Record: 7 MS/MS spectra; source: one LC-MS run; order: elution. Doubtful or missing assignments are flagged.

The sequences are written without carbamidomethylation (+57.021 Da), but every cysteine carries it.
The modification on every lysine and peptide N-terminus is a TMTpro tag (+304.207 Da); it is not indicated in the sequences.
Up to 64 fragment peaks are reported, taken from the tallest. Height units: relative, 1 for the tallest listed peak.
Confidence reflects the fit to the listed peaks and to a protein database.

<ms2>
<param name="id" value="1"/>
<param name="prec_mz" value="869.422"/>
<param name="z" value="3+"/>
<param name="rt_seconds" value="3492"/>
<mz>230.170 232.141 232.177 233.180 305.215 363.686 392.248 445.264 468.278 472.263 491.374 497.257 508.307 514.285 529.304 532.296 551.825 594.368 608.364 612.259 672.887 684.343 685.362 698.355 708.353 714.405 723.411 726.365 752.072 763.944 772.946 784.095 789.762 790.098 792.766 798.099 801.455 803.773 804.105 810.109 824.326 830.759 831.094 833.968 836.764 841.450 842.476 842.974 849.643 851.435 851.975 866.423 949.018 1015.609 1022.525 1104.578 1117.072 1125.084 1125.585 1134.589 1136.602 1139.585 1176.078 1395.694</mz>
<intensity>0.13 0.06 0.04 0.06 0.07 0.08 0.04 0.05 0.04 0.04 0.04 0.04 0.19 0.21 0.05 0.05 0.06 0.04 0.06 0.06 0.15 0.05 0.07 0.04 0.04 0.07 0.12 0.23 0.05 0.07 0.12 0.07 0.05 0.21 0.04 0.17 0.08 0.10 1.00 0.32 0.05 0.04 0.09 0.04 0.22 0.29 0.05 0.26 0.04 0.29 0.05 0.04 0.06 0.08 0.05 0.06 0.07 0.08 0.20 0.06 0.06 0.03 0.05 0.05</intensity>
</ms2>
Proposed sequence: YKN(deam)SLET(ph)VGTPDS(ph)GRGR (85%)
Monoisotopic mass: 2605.2436 Da
Interpreted peaks: 232.141 = y2 | 445.264 = y4 | 612.259 = y5 | 468.278 = b1 | 1015.609 = b3 | 508.307 = b3++ | 551.825 = b4++ | 608.364 = b5++ | 672.887 = b6++ | 841.450 = b9++ | 514.285 = y5-H3PO4 | 726.365 = y7-H3PO4 | 363.686 = y7-H3PO4++ | 714.405 = b7-H3PO4++ | 763.944 = b8-H3PO4++ | 842.974 = b10-H3PO4++ | 949.018 = b12-H3PO4++ | 836.764 = precursor-H3PO4+++ | 305.215 = whole tag

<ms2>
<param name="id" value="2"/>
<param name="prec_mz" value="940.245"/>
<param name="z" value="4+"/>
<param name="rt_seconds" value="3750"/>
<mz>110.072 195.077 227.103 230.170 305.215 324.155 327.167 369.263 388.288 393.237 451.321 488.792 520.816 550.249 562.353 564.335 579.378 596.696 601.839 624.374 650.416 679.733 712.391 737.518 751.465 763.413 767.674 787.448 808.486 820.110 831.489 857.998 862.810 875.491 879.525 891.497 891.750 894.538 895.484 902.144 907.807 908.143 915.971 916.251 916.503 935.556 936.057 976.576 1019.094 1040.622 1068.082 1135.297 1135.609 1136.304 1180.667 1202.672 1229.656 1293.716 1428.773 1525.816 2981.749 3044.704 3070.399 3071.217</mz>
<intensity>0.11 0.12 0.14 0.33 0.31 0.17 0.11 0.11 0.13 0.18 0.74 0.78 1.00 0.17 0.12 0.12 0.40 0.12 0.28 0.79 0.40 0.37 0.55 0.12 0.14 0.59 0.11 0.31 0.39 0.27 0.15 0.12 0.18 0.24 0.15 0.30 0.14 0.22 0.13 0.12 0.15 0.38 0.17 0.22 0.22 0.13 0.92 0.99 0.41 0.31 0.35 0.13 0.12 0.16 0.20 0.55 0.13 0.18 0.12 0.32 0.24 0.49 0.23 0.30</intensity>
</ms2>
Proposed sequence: KTS(ph)N(deam)S(ph)VEKTPSPPEPEPAGTAQK (40%); alternatively KTSNSVEKT(ph)PS(ph)PPEPEPAGTAQK as its M+1 isotope (20%); alternatively KTSNS(ph)VEKTPS(ph)PPEPEPAGTAQK as its M+1 isotope (10%); alternatively KTS(ph)NSVEKTPS(ph)PPEPEPAGTAQK as its M+1 isotope (10%)
Interpreted peaks for the first candidate: 451.321 = y1 | 579.378 = y2 | 650.416 = y3 | 751.465 = y4 | 808.486 = y5 | 879.525 = y6 | 976.576 = y7 | 488.792 = y7++ | 1202.672 = y9 | 601.839 = y9++ | 1428.773 = y11 | 1525.816 = y12 | 763.413 = y12++ | 737.518 = b1 | 369.263 = b1++ | 562.353 = y2-NH3 | 1068.082 = b11-H3PO4++ | 1229.656 = b14-H3PO4++ | 324.155 = PPE internal | 327.167 = PAGT internal | 550.249 = PPEPE internal | 305.215 = whole tag

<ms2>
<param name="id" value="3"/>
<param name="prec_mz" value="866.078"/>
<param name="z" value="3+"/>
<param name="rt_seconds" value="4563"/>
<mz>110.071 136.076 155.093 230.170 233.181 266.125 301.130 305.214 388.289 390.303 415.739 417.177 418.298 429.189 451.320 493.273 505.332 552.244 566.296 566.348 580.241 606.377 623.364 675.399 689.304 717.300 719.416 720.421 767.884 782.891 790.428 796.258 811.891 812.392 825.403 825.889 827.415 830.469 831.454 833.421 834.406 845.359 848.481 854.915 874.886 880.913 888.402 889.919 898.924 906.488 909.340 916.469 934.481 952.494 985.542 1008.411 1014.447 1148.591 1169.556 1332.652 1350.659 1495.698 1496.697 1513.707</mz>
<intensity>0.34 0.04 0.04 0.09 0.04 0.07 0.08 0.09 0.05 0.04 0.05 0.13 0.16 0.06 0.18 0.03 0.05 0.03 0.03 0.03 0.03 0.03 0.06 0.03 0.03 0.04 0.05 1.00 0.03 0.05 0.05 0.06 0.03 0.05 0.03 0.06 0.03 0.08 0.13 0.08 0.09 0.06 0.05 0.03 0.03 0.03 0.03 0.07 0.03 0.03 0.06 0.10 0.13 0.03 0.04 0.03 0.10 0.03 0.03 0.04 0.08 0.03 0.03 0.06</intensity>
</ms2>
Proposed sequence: ISTS(ph)N(deam)GSPGFDYHQPGDK (90%)
Monoisotopic mass: 2595.2140 Da
Interpreted peaks: 451.320 = y1 | 566.348 = y2 | 623.364 = y3 | 720.421 = y4 | 848.481 = y5 | 985.542 = y6 | 493.273 = y6++ | 782.891 = y11++ | 854.915 = y13++ | 418.298 = b1 | 505.332 = b2 | 606.377 = b3 | 888.402 = b5 | 874.886 = b13++ | 830.469 = y5-H2O | 831.454 = y5-NH3 | 415.739 = y5-H2O++ | 566.296 = y7-NH3++ | 675.399 = b4-H3PO4 | 790.428 = b5-H3PO4 | 934.481 = b7-H3PO4 | 1014.447 = b7-H2O | 1350.659 = b11-H3PO4 | 1513.707 = b12-H3PO4 | 825.889 = b13-H3PO4++ | 889.919 = b14-H3PO4++ | 390.303 = a1 | 833.421 = precursor-H3PO4+++ | 266.125 = HQ internal | 301.130 = YH internal | 417.177 = PGFD internal | 429.189 = YHQ internal | 580.241 = PGFDY internal | 717.300 = PGFDYH internal | 110.071 = imm. H | 136.076 = imm. Y | 305.214 = whole tag

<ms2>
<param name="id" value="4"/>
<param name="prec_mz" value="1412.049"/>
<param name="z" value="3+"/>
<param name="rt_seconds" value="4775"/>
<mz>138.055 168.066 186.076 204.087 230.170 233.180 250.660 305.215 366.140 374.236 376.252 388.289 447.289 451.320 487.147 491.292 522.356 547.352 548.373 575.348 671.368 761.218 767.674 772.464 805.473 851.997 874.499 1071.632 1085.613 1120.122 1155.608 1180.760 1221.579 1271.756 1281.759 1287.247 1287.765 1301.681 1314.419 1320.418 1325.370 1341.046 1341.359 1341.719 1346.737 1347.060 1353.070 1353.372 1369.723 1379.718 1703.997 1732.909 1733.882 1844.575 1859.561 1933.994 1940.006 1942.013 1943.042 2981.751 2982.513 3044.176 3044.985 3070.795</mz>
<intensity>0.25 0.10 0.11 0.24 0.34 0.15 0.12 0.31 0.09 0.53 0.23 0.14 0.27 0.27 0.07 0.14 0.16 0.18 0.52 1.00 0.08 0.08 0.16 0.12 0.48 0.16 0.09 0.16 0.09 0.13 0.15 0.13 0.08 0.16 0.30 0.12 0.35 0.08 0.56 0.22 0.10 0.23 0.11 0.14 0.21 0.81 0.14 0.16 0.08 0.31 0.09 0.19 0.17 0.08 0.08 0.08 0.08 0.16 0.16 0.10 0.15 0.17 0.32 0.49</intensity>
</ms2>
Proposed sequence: AAQPPT(ph)ETAES(ph)SQAEEEKDAVDEAKPK as its M+1 isotope (30%); alternatively AAQPPT(ph)ETAESS(ph)QAEEEKDAVDEAKPK as its M+1 isotope (25%); alternatively AAQPPT(ph)ET(ph)AESSQAEEEKDAVDEAKPK as its M+1 isotope (20%); alternatively AAQPPTET(ph)AES(ph)SQAEEEKDAVDEAKPK as its M+1 isotope (5%)
Interpreted peaks for the first candidate: 451.320 = y1 | 548.373 = y2 | 1180.760 = y5 | 1071.632 = y11++ | 2982.513 = y18 | 376.252 = b1 | 447.289 = b2 | 575.348 = b3 | 547.352 = a3 | 305.215 = whole tag

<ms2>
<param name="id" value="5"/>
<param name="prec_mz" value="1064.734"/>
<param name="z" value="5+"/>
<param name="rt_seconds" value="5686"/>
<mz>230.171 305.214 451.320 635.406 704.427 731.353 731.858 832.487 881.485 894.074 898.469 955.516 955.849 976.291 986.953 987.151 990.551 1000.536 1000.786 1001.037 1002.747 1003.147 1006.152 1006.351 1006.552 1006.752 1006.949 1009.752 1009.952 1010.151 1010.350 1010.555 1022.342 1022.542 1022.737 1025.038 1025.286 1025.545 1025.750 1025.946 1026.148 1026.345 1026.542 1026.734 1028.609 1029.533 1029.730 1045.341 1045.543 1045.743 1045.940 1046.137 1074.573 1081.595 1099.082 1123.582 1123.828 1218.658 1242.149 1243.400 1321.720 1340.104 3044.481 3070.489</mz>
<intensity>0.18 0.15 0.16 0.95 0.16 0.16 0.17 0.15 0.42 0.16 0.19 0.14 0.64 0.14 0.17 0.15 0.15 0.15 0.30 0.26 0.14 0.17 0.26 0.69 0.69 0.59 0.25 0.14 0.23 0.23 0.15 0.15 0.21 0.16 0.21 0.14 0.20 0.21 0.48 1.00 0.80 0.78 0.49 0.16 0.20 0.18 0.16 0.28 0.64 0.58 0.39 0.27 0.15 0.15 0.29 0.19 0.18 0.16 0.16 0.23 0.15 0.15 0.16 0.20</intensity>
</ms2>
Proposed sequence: LEQEQEGEKDIATEKPGS(ph)PVKST(ph)PAS(ph)PVQS(ph)PSK (35%); alternatively LEQEQEGEKDIATEKPGS(ph)PVKS(ph)TPAS(ph)PVQS(ph)PSK (15%); alternatively LEQEQEGEKDIATEKPGSPVKS(ph)T(ph)PAS(ph)PVQS(ph)PSK (10%); alternatively LEQEQEGEKDIATEKPGS(ph)PVKS(ph)T(ph)PASPVQS(ph)PSK (5%)
Interpreted peaks for the first candidate: 451.320 = y1 | 635.406 = y3 | 1029.533 = y6 | 1340.104 = y18++ | 704.427 = y4-H3PO4 | 832.487 = y5-H3PO4 | 1028.609 = y7-H3PO4 | 305.214 = whole tag

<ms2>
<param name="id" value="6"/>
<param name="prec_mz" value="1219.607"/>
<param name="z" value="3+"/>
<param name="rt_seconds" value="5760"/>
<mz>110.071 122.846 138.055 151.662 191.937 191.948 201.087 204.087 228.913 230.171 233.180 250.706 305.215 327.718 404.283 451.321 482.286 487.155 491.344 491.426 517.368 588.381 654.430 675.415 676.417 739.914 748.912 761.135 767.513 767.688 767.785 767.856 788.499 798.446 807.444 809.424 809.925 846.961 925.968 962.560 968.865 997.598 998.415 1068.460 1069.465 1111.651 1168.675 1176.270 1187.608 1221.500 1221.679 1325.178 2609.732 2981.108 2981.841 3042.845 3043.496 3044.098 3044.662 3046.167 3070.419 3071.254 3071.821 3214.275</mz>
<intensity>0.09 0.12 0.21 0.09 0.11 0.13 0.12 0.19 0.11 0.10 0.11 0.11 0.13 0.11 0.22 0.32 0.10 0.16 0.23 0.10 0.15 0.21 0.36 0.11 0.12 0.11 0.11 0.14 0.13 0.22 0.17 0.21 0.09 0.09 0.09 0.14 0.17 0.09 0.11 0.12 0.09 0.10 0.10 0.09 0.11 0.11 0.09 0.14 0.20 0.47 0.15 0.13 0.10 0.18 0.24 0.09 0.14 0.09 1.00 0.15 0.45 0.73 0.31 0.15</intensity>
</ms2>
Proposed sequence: VLHITENGPTEVDYS(ph)PSDIQDSSLSHK (40%); alternatively VLHITENGPTEVDY(ph)SPSDIQDSSLSHK (35%); alternatively VLHITENGPT(ph)EVDYSPSDIQDSSLSHK (20%)
Interpreted peaks for the first candidate: 451.321 = y1 | 588.381 = y2 | 675.415 = y3 | 788.499 = y4 | 962.560 = y6 | 809.424 = y12++ | 404.283 = b1 | 517.368 = b2 | 654.430 = b3 | 327.718 = b3++ | 767.513 = b4 | 997.598 = b6 | 1111.651 = b7 | 1168.675 = b8 | 110.071 = imm. H | 305.215 = whole tag | 809.925 = y12++ isotope

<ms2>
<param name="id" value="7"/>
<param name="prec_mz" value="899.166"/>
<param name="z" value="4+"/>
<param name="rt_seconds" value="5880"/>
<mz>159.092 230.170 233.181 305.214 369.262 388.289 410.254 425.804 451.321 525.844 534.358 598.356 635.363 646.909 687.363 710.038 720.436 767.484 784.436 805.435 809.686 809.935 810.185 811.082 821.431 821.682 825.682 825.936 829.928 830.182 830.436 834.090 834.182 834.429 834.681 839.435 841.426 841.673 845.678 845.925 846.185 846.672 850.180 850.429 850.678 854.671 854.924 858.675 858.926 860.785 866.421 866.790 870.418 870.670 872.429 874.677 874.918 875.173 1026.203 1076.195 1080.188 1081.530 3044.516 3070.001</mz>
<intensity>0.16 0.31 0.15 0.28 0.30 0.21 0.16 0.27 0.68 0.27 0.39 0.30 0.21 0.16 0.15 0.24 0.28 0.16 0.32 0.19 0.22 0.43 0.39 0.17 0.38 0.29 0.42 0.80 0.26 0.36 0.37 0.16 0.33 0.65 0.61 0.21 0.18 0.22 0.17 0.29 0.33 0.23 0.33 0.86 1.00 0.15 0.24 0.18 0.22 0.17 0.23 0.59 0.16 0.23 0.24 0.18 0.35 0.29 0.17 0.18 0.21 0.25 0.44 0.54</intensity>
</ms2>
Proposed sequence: KIAELEEERS(ph)QGS(ph)TSNS(ph)DWM(ox)K (15%); alternatively KIAELEEERSQGS(ph)TS(ph)NS(ph)DWM(ox)K (10%); alternatively KIAELEEERS(ph)QGSTS(ph)NS(ph)DWM(ox)K (10%); alternatively KIAELEEERSQGS(ph)T(ph)SNS(ph)DWM(ox)K (10%)
Interpreted peaks for the first candidate: 451.321 = y1 | 598.356 = y2 | 784.436 = y3 | 369.262 = b1++ | 425.804 = b2++ | 525.844 = b4++ | 646.909 = b6++ | 534.358 = y2-CH4SO | 720.436 = y3-CH4SO | 874.677 = precursor-H3PO4++++ | 159.092 = imm. W | 305.214 = whole tag

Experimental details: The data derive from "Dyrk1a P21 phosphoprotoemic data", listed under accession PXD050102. The sample was obtained from Mus musculus. The study characterises knock-in mice carrying a human autism-linked Dyrk1a frameshift mutation (I48K) and tests whether early chronic lithium treatment rescues their phenotypes. Whole-brain phospho-proteomes were compared between wild-type and mutant mice, vehicle- or lithium-treated, at postnatal day 21. Only two fraction runs are deposited, so each run likely holds several conditions. Sample details: material: whole brain; time: postnatal day 21; extract: phosphopeptide immunoaffinity enrichment. Proteins were cut into peptides with trypsin. Fragmentation: HCD; instrument: Orbitrap Fusion.